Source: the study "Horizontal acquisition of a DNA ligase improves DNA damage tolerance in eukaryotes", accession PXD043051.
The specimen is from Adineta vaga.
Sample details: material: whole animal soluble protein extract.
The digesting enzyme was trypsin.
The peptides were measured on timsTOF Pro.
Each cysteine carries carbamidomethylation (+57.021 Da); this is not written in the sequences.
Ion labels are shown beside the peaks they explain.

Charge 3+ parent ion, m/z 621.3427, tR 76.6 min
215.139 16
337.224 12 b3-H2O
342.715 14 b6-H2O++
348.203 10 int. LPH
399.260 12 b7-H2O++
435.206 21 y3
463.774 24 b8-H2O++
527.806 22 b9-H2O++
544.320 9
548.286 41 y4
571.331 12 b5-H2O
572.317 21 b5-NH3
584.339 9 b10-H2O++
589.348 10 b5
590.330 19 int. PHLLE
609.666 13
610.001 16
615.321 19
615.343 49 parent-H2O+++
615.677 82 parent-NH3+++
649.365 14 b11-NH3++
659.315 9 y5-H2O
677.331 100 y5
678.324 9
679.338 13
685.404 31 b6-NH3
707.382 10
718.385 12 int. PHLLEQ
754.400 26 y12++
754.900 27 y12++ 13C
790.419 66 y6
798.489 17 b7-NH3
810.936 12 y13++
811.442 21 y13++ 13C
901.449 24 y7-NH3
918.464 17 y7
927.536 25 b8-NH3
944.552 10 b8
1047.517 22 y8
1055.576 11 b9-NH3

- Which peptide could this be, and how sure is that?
  #1 QLLPHLLEQLELCQK (0.99)

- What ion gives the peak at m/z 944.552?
  The peak at m/z 944.552 belongs to b8, i.e. the first 8 residues (QLLPHLLE), charge 1+.